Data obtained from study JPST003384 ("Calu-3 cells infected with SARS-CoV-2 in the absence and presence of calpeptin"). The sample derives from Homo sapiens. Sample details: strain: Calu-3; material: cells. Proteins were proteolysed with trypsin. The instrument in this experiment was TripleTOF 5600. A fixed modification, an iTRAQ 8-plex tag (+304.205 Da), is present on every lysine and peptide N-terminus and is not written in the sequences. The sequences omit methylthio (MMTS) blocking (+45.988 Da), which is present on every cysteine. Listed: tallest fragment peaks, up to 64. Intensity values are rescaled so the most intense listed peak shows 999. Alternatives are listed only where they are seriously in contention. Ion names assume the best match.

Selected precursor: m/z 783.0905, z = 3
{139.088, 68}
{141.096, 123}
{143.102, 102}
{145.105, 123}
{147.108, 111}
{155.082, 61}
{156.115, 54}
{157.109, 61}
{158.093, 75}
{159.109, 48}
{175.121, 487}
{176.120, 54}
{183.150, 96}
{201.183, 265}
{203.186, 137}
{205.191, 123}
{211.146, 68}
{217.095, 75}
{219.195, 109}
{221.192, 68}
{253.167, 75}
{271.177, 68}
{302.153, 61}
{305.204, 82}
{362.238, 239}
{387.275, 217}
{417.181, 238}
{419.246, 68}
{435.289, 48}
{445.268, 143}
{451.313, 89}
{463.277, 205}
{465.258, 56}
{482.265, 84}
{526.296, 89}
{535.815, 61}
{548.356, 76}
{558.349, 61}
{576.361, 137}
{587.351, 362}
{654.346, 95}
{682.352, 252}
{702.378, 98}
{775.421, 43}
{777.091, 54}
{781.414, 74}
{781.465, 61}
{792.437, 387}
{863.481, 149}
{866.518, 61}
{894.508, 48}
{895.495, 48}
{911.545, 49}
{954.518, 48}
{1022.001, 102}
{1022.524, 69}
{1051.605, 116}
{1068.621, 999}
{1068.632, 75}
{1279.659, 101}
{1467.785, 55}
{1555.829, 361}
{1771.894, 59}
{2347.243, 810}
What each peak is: 175.121 y1, 387.275 y3, 587.351 y5, 702.378 y6, 1068.621 y9, 1555.829 y14, 1771.894 y16, 362.238 b1, 463.277 b2, 576.361 b3, 792.437 b5, 863.481 b6, 1279.659 b10, 157.109 y1-H2O, 158.093 y1-NH3, 271.177 y2-NH3, 954.518 y8-NH3, 1051.605 y9-NH3, 526.296 y9-NH3(2+), 1467.785 y13-NH3, 445.268 b2-H2O, 558.349 b3-H2O, 1022.001 b17-NH3(2+), 435.289 a2, 777.091 parent-H2O(3+), 155.082 internal PG, 183.150 internal PL-CO, 211.146 internal PL, 302.153 internal PGF, 417.181 internal PGFD, 682.352 internal PLRDAE
Assignment: GTITDAPGFDPLRDAEVLR
Match confidence: high
Modified residues: only the fixed ones
Elemental formula: C96[13C]7H167N28[15N]O33
Theoretical neutral mass: 2346.2486 Da
Mass error: +0.4 ppm
Explained intensity: 61%
Cleavages seen: 10 of 18
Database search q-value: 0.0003
From protein: Annexin A11 (ANXA11, P50995)